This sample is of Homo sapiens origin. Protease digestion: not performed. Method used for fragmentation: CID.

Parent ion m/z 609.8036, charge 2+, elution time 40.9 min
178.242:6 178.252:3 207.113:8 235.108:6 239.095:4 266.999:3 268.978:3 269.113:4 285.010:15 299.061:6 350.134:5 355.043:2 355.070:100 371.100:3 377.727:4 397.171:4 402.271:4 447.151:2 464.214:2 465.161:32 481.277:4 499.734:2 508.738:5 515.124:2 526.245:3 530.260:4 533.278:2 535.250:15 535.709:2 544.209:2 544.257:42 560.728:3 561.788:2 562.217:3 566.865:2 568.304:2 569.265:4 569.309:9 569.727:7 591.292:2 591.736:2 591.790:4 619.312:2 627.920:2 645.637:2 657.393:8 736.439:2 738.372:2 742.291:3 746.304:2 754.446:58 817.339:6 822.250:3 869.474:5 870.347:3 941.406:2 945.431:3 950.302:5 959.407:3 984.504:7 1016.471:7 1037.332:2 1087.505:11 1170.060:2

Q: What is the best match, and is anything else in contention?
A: SFDDPPSAKAAI
Confidence: 0.99

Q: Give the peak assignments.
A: a2 (207.113) | b2 (235.108) | b3 (350.134) | y8^2+ (377.727) | internal-DPPS (397.171) | y4 (402.271) | b4-18 (447.151) | b9-18^2+ (464.214) | b4 (465.161) | internal-PPSAK (481.277) | b10-18^2+ (499.734) | b10^2+ (508.738) | b11-18^2+ (535.250) | b5-18 (544.209) | b11^2+ (544.257) | b5 (562.217) | y7 (657.393) | y8-18 (736.439) | b7 (746.304) | y8 (754.446) | b8 (817.339) | y9 (869.474) | b9 (945.431) | y10 (984.504) | b10 (1016.471) | b11 (1087.505)